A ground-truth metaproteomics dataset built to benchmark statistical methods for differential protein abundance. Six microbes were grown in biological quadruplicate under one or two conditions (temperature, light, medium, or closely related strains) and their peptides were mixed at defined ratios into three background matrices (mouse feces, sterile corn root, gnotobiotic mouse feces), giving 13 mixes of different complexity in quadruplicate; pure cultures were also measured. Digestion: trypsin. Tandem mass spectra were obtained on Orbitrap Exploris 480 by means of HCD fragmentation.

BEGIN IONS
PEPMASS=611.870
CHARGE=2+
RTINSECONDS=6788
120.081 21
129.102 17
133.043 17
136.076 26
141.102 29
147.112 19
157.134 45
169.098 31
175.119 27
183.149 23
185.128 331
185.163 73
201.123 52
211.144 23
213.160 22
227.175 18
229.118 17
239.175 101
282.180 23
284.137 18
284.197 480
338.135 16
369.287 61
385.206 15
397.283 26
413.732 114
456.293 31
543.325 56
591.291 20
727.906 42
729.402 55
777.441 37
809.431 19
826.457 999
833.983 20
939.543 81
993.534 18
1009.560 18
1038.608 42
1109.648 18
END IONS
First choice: IAVIPWSPLAR (99%)
PTMs: none
Calculated monoisotopic mass: 1221.7234 Da
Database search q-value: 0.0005
Neutral mass: 1221.725 Da
Peaks accounted for:
a2 157.134
y1 175.119
int. IP-CO 183.149
b2 185.128
int. IP 211.144
int. VI 213.160
int. PLA 282.180
b3 284.197
a4 369.287
b4 397.283
y7++ 413.732
y4 456.293
y5 543.325
y6 729.402
y7-NH3 809.431
y7 826.457
y8 939.543
y9 1038.608
y10 1109.648